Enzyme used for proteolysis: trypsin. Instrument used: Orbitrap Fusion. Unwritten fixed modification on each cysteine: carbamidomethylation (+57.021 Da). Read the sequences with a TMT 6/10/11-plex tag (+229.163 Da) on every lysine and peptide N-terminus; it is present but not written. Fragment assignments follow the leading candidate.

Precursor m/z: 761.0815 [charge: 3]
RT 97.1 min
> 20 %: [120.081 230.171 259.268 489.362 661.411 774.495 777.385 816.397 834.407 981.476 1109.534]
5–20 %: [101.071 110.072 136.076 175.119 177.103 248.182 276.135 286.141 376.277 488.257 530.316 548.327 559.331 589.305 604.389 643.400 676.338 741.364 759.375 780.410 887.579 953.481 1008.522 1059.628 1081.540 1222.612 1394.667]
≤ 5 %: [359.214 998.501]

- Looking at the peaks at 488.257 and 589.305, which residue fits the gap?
  The gap equals 101.048 and corresponds to threonine (T), which has a residue mass of 101.048.

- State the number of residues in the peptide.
  It contains 17 residues.

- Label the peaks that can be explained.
  101.071: immonium Q | 120.081: immonium F | 230.171: whole tag | 276.135: internal FQ | 286.141: internal LGD | 359.214: b_1 | 488.257: b_2 | 489.362: y_2 | 530.316: y_8^2 | 589.305: b_3 | 604.389: y_3 | 643.400: y_4-H2O | 661.411: y_4 | 676.338: b_4 | 759.375: b_5-H2O | 774.495: y_5 | 777.385: b_5 | 816.397: b_6-H2O | 834.407: b_6 | 887.579: y_6 | 953.481: a_7 | 981.476: b_7 | 1059.628: y_8 | 1081.540: a_8 | 1109.534: b_8 | 1222.612: b_9 | 1394.667: b_11

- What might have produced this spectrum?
  EETSTGFQLGDLIGDKL
Posterior probability: 0.99

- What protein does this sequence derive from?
  Small ribosomal subunit protein bS1 homolog (ypfD, P38494), residues 362 to 378.

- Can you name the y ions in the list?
  y2, y3, y4, y5, y6 and y8.

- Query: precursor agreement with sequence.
  Using the theoretical m/z of 761.0824, one obtains an error of -1.2 ppm.